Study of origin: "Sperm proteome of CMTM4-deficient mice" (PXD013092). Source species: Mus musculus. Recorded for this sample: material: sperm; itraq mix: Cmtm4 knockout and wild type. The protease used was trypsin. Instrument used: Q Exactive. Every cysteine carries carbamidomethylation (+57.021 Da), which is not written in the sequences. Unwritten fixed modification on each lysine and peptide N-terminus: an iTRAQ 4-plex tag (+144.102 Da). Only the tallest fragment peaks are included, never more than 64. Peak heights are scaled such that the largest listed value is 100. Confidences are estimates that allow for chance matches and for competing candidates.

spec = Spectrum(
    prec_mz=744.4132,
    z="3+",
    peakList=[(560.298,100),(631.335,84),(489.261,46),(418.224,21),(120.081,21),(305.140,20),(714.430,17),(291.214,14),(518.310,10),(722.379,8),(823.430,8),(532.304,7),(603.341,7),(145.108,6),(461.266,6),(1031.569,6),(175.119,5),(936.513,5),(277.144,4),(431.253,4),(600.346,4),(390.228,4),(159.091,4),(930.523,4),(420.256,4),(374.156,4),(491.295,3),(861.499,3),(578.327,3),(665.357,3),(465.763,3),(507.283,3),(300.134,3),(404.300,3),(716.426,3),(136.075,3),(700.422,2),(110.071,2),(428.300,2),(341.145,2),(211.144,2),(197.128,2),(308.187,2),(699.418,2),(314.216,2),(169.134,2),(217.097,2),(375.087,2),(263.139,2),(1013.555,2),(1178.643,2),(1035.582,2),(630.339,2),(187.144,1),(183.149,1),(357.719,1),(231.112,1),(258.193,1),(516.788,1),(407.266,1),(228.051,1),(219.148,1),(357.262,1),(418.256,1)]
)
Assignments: 291.21 -> y1, 420.26 -> y2, 491.30 -> y3, 578.33 -> y4, 665.36 -> y5, 722.38 -> y6, 823.43 -> y7, 936.51 -> y8, 1035.58 -> y9, 518.31 -> b3, 714.43 -> b5, 861.50 -> b6, 930.52 -> b7-H2O, 1031.57 -> b8-H2O, 1178.64 -> b9-H2O, 407.27 -> internal PLPV, 120.08 -> Imm-F, 136.08 -> Imm-Y, 145.11 -> tag ion
Top candidate: YPLPVFSTFVLTGSSAEK
Match probability: 99%
Formula: C100[13C]6H163N21[15N]2O29; Calculated mass: 2230.2129 Da; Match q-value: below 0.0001; Source protein: DENN domain-containing protein 4C (Dennd4c, A6H8H2); Species: Mus musculus